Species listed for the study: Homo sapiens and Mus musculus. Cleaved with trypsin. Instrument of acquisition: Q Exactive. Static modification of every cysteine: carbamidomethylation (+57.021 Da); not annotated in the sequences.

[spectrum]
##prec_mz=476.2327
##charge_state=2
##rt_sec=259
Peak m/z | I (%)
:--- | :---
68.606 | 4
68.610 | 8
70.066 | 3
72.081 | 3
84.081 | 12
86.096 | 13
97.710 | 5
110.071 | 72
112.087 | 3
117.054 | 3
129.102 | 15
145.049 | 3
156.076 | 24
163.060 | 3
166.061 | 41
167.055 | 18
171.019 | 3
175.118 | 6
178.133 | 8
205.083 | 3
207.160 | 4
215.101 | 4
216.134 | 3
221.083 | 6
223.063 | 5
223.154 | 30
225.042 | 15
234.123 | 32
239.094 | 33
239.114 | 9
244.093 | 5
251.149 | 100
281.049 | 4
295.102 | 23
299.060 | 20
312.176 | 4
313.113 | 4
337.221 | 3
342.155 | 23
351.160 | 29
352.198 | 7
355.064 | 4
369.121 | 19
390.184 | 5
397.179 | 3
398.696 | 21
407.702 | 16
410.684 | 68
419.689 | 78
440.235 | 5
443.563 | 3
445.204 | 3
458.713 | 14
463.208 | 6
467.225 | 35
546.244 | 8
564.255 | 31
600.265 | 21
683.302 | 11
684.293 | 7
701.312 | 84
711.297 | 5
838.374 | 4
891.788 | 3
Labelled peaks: 156.076 = y1, 312.176 = y2, 440.235 = y3, 600.265 = y4, 701.312 = y5, 351.160 = y5 2+, 838.374 = y6, 419.689 = y6 2+, 251.149 = b2, 352.198 = b3, 398.696 = b6 2+, 683.302 = y5-H2O, 342.155 = y5-H2O 2+, 410.684 = y6-H2O 2+, 390.184 = b6-NH3 2+, 223.154 = a2, 467.225 = parent-H2O 2+, 239.114 = int HT, 546.244 = int TCQR, 86.096 = imm L/I, 110.071 = imm H, 112.087 = imm R-NH3
Candidates:
1) LHTCQRH: almost certain, 99%
Modified residues: only the fixed ones
Chemical formula: C38H62N16O11S
Theoretical neutral mass: 950.4505 Da
Error: +0.4 ppm
Intensity explained: 61%
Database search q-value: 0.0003
Precursor neutral mass: 950.451 Da
Residues whose order the peaks leave open: none